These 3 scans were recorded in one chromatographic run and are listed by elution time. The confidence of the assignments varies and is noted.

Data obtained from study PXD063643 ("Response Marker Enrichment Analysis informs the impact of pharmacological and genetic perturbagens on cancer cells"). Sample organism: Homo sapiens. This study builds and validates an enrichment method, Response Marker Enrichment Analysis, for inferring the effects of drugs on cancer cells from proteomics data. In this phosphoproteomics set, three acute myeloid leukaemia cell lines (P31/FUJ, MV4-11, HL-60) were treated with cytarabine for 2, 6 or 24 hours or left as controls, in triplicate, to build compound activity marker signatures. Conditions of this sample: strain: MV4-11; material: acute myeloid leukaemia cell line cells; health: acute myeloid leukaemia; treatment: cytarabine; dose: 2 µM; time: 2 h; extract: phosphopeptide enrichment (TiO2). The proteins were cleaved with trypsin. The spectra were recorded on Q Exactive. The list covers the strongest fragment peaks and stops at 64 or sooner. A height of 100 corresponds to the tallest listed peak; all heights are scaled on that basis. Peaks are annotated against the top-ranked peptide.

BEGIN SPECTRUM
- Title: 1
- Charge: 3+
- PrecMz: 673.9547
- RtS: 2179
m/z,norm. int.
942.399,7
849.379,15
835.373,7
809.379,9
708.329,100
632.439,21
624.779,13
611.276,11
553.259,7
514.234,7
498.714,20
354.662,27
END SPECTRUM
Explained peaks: 514.234 -> y5, 611.276 -> y6, 708.329 -> y7, 354.662 -> y7(2+), 809.379 -> y8, 553.259 -> int(PPSAEA)
Putative peptide: FHDTSS[+79.9663]PLM[+15.9949]VTPPSAEAH
Match confidence: 45%
Could also be: FHDTS[+79.9663]SPLM[+15.9949]VTPPSAEAH, probability 10%
Neutral mass: 2018.842 Da

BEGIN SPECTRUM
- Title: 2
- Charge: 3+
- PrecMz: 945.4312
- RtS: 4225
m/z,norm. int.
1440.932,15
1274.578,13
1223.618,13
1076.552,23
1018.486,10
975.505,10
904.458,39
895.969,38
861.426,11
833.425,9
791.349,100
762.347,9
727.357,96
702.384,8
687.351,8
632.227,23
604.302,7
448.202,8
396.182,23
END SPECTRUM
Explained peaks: 791.349 -> y7, 396.182 -> y7(2+), 1018.486 -> y9, 448.202 -> b3, 762.347 -> b6, 861.426 -> b7, 687.351 -> b12(2+), 727.357 -> y7-CH4SO
Putative peptide: YHFSNLVSPTNLS[+79.9663]QFNLPGPSM[+15.9949]MR via the M+1 peak
Match confidence: 30%
Could also be: YHFSNLVSPTNLS[+79.9663]QFNLPGPSMM[+15.9949]R via the M+1 peak, probability 30%; YHFSNLVS[+79.9663]PTNLSQFNLPGPSM[+15.9949]MR via the M+1 peak, probability 20%
Neutral mass: 2833.272 Da (M+1 peak)

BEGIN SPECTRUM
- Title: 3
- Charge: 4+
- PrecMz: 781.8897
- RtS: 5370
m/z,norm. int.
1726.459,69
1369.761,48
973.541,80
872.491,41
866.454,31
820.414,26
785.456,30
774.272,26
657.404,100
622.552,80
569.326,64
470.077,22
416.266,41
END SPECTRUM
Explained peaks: 416.266 -> y3, 657.404 -> y5, 785.456 -> y6, 872.491 -> y7, 973.541 -> y8, 569.326 -> b6, 1369.761 -> b13
Putative peptide: LGVADIIDC[+57.0215]VVLTSS[+79.9663]PEATETSQQLQLR via the M+1 peak
Match confidence: 45%
Could also be: LGVADIIDC[+57.0215]VVLTSSPEAT[+79.9663]ETSQQLQLR via the M+1 peak, probability 20%; LGVADIIDC[+57.0215]VVLTS[+79.9663]SPEATETSQQLQLR via the M+1 peak, probability 15%; LGVADIIDC[+57.0215]VVLT[+79.9663]SSPEATETSQQLQLR via the M+1 peak, probability 10%
Neutral mass: 3123.530 Da (M+1 peak)